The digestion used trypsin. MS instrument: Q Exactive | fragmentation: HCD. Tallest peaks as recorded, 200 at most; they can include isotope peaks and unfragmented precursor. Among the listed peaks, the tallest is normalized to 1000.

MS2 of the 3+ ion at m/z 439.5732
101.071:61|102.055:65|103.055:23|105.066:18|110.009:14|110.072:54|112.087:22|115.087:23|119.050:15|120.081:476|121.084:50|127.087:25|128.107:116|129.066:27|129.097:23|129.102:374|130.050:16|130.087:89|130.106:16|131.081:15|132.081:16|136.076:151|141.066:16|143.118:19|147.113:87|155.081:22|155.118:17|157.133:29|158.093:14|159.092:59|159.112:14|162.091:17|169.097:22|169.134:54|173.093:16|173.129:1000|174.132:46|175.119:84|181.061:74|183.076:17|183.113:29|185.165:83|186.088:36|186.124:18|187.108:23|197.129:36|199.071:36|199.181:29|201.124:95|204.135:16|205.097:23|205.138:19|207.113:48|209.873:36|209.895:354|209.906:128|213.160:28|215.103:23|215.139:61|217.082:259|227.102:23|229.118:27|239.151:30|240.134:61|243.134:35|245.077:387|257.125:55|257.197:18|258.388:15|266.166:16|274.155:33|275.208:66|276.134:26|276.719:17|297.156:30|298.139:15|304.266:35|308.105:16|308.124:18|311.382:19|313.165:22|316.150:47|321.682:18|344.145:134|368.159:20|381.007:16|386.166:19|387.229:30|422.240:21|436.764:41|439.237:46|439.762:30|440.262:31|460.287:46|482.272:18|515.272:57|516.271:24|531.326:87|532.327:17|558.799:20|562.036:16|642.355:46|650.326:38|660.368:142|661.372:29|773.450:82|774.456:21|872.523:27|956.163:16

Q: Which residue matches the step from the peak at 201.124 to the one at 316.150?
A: The two peaks differ by 115.026; this matches aspartate (D), residue mass 115.027.

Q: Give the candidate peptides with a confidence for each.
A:
  SIDEVIEAGQKK	confident, 99%

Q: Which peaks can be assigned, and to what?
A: 173.129 (a(2)); 129.102 (y(1)-H2O); 660.368 (y(6)); 344.145 (internal-DEV); 201.124 (b(2)); 130.087 (y(1)-NH3); 147.113 (y(1)); 531.326 (y(5)); 773.450 (y(7)); 275.208 (y(2)); 102.055 (immonium E); 101.071 (immonium Q); 257.125 (internal-AGQ); 316.150 (b(3)); 174.132 (a(2)+i); 642.355 (y(6)-H2O); 460.287 (y(4)); 436.764 (y(8)(2+)); 387.229 (y(7)(2+)); 661.372 (y(6)+i); 183.113 (b(2)-H2O); 872.523 (y(8)); 774.456 (y(7)+i); 558.799 (y(10)(2+)); 386.166 (internal-EAGQ); 257.197 (y(2)-H2O); 321.682 (y(6)-H2O(2+)); 532.327 (y(5)+i); 266.166 (y(5)(2+)); 130.106 (y(1)-H2O+i); 298.139 (b(3)-H2O)